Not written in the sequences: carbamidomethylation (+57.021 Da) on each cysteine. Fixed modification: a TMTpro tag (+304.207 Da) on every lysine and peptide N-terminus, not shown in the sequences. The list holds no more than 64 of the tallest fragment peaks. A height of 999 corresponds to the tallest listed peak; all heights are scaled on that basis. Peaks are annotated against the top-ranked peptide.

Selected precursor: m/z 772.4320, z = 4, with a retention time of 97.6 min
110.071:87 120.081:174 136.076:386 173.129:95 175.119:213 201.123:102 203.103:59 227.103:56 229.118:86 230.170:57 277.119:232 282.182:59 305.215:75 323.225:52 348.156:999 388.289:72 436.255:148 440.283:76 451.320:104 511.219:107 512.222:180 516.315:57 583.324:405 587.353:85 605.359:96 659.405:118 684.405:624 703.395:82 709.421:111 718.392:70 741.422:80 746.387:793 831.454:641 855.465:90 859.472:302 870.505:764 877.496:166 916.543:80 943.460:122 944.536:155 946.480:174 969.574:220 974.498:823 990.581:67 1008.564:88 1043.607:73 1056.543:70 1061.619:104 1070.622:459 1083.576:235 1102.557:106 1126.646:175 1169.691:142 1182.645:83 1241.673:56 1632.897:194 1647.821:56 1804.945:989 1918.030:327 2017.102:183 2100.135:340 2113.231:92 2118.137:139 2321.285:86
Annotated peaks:
175.119 y1 +R
516.315 y4 +LLD
587.353 y5 +A
684.405 y6 +P
870.505 y8 +VS
969.574 y9 +V
1070.622 y10 +T
1169.691 y11 +V
2113.231 y17
436.255 b1 +M
583.324 b2 +F
746.387 b3 +Y
859.472 b4 +I
974.498 b5 +D
1632.897 b8 +PEK
1804.945 b10 +GD
1918.030 b11 +I
2017.102 b12 +V
2118.137 b13 +T
2100.135 b13-H2O
1241.673 b17-H2O++
718.392 a3
173.129 int. VT-CO
201.123 int. VT
227.103 int. PE
229.118 int. ID
282.182 int. PAL
605.359 int. KGD
659.405 int. PEK
831.454 int. PEKGD
944.536 int. PEKGDI
120.081 F immonium
136.076 Y immonium
305.215 whole tag
Best match: MFYIDPEKGDIVTVVSPALLDR
Probability correct: 0.99
Modified residues: only the fixed ones
Chemical formula: C129[13C]14H230N28[15N]4O40S
Theoretical neutral mass: 3085.7019 Da
Error: -1.0 ppm
Intensity explained: 70%
Species: Rattus norvegicus
Neutral mass: 3085.699 Da
Specificity: one end was not made by the enzyme
Stretches of unproven order: P6-K8, G9-D10, V15-S16, L19-D21

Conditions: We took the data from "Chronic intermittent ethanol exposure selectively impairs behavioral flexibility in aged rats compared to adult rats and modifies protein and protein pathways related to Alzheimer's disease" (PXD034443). The sample comes from Rattus norvegicus. Conditions of this sample: material: hippocampus; time: young adult (8 weeks old at start); tmt mix: ethanol gavage and water gavage rats; fraction: 11. The sample was digested using trypsin. Source instrument: Q Exactive HF.